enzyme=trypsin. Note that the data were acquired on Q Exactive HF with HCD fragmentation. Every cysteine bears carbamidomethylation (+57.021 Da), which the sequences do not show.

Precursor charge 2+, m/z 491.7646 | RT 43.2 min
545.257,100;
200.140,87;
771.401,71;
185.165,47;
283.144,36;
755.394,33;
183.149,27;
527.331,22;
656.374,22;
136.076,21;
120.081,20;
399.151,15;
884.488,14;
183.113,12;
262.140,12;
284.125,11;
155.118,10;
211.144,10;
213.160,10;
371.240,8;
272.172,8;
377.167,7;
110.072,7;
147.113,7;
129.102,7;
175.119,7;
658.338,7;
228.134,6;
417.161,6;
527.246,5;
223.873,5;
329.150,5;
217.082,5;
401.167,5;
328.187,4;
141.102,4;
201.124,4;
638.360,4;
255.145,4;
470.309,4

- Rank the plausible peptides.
  NLPIPADDK
Conf.: very strong
Not ruled out: none close

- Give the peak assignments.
  y1 at 147.113, y2 at 262.140, y3 at 377.167, y5 at 545.257, y6 at 658.338, y7 at 755.394, b2 at 228.134, y1-18 at 129.102, y5-18 at 527.246, a2 at 200.140, int PAD at 284.125, int PADD at 399.151
Another precursor seems to contribute: VLDEGVVPR [z=2] - y1 at 175.119, b2 at 213.160, y2 at 272.172, b3 at 328.187, y3 at 371.240, y4 at 470.309, y5 at 527.331, y6 at 656.374, y7 at 771.401, y8 at 884.488